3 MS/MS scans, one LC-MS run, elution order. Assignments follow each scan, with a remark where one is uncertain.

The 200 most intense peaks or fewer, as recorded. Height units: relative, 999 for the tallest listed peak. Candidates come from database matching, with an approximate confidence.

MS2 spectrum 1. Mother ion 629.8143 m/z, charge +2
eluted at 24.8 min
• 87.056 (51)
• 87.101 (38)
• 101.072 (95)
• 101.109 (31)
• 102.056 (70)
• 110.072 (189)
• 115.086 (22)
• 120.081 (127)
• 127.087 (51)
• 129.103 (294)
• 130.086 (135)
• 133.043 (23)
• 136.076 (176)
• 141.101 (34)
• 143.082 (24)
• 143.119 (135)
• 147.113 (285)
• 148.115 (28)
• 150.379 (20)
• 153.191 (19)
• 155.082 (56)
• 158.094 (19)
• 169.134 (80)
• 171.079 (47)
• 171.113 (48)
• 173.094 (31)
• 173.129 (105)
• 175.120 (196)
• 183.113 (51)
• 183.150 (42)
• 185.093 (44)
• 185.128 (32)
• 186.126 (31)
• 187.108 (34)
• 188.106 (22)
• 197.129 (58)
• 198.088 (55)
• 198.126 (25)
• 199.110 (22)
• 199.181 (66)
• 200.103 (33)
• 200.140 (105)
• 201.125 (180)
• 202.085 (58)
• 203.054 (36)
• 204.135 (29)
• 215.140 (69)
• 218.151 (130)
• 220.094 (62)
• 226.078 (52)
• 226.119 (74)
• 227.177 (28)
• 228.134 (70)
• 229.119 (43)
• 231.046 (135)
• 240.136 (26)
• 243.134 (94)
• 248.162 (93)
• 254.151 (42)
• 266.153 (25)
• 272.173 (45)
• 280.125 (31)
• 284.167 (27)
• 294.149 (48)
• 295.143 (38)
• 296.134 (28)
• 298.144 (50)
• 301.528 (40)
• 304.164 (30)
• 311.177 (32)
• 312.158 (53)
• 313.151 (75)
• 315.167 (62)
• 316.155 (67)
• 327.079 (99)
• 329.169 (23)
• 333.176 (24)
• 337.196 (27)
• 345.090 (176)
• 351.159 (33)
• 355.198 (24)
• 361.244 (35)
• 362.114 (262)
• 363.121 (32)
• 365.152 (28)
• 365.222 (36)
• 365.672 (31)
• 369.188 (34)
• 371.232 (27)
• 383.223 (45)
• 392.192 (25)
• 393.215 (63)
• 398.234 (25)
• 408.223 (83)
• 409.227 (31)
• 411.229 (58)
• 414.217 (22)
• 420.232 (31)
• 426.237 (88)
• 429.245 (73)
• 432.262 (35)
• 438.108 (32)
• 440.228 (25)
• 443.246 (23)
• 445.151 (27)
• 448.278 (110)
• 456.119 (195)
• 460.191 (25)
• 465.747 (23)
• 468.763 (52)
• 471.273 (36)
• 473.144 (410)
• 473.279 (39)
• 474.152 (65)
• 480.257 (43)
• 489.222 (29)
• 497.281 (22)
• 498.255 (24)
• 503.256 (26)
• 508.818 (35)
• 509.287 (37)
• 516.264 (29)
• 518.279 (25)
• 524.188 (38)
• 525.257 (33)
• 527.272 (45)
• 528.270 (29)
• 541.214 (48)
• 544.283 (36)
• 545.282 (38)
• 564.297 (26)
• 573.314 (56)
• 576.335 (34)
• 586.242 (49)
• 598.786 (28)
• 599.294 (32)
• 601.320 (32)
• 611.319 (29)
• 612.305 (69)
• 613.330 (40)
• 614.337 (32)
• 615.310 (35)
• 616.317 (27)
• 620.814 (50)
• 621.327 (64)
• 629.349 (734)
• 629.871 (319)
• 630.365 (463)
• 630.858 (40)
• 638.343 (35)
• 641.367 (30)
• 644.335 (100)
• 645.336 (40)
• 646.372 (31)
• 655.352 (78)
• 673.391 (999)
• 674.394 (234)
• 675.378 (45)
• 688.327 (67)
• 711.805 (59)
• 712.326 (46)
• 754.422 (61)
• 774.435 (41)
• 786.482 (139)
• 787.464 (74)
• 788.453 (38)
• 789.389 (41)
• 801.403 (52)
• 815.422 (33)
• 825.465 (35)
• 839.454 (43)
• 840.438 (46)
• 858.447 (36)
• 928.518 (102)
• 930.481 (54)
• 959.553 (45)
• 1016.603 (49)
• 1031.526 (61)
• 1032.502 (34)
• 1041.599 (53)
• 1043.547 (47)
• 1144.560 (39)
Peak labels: 147.11 -> y1 | 248.16 -> y2 | 361.24 -> y3 | 448.28 -> y4 | 576.34 -> y5 | 673.39 -> y6 | 337.20 -> y6(2+) | 786.48 -> y7 | 231.05 -> b2 | 345.09 -> b3 | 473.14 -> b4 | 586.24 -> b5 | 129.10 -> y1-H2O | 130.09 -> y1-NH3 | 327.08 -> b3-H2O | 456.12 -> b4-NH3 | 445.15 -> a4 | 620.81 -> parent-H2O(2+) | 295.14 -> internal PQS-H2O | 313.15 -> internal PQS | 426.24 -> internal LPQS | 87.06 -> Imm-N | 101.07 -> Imm-Q | 101.11 -> Imm-K | 148.12 -> y1 iso1 | 474.15 -> b4 iso1 | 674.39 -> y6 iso1
Candidate: C(+39.99)SNQLPQSITK
Estimated confidence: favoured

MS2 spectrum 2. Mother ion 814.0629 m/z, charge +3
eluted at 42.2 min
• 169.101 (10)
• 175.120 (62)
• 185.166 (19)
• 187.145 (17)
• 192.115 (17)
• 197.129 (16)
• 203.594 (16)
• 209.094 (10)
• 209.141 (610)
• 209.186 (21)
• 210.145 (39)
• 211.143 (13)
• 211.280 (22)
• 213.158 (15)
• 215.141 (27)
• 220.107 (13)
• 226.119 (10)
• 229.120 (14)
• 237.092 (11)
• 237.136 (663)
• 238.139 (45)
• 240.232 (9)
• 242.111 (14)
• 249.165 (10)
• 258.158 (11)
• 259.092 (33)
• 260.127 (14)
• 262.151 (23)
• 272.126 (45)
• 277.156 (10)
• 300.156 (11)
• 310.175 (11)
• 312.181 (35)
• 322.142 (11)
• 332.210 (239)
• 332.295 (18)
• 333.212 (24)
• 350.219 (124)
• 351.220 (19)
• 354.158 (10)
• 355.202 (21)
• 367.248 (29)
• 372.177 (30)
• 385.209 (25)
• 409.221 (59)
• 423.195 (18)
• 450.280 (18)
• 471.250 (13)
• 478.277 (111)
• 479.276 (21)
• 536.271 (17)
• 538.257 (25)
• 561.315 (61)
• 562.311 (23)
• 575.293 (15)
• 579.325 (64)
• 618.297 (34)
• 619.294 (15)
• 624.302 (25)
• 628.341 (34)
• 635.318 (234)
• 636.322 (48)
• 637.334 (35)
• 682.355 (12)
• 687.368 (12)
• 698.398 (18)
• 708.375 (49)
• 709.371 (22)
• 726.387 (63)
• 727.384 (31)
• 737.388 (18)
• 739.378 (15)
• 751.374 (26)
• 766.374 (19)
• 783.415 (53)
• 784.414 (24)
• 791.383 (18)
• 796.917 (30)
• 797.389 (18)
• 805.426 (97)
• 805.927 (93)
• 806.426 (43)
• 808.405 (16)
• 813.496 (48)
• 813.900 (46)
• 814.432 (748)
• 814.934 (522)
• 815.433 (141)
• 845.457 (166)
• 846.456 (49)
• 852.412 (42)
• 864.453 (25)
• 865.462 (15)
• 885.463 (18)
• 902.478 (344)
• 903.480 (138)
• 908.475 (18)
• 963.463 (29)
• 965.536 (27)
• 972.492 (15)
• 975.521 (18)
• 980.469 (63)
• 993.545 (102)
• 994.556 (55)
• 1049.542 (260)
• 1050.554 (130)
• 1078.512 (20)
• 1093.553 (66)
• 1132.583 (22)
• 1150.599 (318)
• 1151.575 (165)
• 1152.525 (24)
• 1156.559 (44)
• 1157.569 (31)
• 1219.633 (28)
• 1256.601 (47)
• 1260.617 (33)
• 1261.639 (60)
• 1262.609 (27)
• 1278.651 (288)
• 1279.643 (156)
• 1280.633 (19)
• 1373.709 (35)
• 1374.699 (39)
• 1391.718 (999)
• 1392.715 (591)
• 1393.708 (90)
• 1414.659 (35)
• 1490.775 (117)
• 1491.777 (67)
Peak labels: 310.18 -> y2 | 624.30 -> y5 | 737.39 -> y6 | 852.41 -> y7 | 980.47 -> y8 | 1093.55 -> y9 | 1256.60 -> y10 | 1414.66 -> y12 | 242.11 -> a3
Candidate: GDPHEM(+15.99)KITSAYLQDIENAYK as its M+1 isotope
Estimated confidence: favoured
Could also be: GDP(+15.99)HEMKITSAYLQDIENAYK as its M+1 isotope [outside chance]

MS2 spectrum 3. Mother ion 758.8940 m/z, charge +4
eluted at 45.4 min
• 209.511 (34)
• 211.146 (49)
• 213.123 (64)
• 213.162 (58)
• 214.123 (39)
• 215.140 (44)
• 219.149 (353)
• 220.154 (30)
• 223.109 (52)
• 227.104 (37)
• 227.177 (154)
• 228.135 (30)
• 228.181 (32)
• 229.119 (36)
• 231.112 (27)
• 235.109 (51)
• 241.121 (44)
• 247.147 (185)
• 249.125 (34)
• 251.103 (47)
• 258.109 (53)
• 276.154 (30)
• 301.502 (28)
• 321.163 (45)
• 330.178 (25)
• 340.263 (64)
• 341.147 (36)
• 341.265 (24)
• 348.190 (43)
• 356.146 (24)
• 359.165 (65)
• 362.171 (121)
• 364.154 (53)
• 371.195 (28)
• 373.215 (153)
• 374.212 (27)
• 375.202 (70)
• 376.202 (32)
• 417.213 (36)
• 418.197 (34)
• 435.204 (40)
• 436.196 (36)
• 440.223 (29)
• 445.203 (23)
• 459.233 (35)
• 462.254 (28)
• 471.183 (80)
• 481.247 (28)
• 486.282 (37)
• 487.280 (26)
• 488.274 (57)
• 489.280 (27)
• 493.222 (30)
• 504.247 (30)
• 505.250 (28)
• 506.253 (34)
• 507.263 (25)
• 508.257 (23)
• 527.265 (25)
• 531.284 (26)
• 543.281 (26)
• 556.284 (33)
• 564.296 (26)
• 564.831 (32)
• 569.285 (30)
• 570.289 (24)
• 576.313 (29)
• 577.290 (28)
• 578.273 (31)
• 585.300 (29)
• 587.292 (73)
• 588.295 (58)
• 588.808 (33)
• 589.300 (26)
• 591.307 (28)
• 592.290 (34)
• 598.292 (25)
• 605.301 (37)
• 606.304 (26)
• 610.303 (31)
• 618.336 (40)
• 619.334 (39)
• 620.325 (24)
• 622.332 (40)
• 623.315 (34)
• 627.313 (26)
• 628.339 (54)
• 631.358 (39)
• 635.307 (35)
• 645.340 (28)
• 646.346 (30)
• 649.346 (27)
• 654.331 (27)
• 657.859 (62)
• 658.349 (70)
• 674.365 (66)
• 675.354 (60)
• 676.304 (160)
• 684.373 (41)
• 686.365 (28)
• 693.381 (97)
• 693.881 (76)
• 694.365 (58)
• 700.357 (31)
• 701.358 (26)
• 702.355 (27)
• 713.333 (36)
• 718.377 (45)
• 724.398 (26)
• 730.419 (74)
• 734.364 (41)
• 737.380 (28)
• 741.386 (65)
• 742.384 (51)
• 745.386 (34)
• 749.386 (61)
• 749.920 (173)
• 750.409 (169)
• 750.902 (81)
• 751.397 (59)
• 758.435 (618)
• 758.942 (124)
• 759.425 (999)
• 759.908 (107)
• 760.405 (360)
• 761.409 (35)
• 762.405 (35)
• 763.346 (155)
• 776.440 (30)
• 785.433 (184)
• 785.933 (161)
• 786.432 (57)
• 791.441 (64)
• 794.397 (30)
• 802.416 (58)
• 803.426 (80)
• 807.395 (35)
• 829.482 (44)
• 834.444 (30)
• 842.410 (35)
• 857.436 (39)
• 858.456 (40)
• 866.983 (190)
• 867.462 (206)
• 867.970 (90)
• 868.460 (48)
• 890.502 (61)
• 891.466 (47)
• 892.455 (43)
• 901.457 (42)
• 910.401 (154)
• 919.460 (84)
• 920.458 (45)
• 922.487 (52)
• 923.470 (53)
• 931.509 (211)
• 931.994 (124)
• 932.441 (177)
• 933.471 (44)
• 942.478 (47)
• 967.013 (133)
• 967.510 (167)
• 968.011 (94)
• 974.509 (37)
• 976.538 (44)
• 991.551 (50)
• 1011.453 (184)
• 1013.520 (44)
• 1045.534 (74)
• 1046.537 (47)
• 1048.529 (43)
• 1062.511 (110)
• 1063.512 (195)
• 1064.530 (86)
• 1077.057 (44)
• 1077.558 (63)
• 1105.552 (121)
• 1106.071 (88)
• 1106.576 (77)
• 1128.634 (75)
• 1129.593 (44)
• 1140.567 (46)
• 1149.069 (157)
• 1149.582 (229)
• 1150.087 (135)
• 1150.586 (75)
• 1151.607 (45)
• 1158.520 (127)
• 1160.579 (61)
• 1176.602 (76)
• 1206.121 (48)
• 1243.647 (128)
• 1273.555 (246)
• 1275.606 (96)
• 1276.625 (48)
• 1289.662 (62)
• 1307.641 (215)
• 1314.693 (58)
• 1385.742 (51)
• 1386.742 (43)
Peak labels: 276.15 -> y2 | 373.22 -> y3 | 1128.63 -> y9 | 564.83 -> y9(2+) | 1243.65 -> y10 | 622.33 -> y10(2+) | 1314.69 -> y11 | 657.86 -> y11(2+) | 1385.74 -> y12 | 693.38 -> y12(2+) | 749.92 -> y13(2+) | 785.43 -> y14(2+) | 866.98 -> y15(2+) | 967.01 -> y17(2+) | 1048.53 -> y18(2+) | 1077.06 -> y19(2+) | 718.38 -> y19(3+) | 1105.55 -> y20(2+) | 737.38 -> y20(3+) | 1149.07 -> y21(2+) | 247.15 -> b2 | 348.19 -> b3 | 623.32 -> b6 | 649.35 -> y11-NH3(2+) | 684.37 -> y12-H2O(2+) | 776.44 -> y14-H2O(2+) | 858.46 -> y15-NH3(2+) | 922.49 -> y16-H2O(2+) | 1140.57 -> y21-NH3(2+) | 330.18 -> b3-H2O | 417.21 -> b4-H2O | 504.25 -> b5-H2O | 605.30 -> b6-H2O | 919.46 -> b10-H2O | 219.15 -> a2 | 258.11 -> internal AAD | 371.20 -> internal LAAD | 220.15 -> a2 iso1 | 606.30 -> b6-H2O iso1 | 693.88 -> y12(2+) iso1 | 785.93 -> y14(2+) iso1 | 786.43 -> y14(2+) iso2 | 920.46 -> b10-H2O iso1 | 967.51 -> y17(2+) iso1 | 968.01 -> y17(2+) iso2 | 1077.56 -> y19(2+) iso1 | 1386.74 -> y12 iso1
Candidate: VFTSSTISGGYAEYALAADHTVYK(+14.02)LPEK
Estimated confidence: favoured

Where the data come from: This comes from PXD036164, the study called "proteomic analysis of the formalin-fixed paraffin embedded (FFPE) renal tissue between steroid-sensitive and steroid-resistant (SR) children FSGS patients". organism=Homo sapiens. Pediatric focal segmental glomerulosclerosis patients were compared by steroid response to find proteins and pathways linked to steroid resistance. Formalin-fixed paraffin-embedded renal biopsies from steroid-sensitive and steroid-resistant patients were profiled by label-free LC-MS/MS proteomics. The peptides come from proteins digested with trypsin. Run on Q Exactive HF, fragmented with HCD.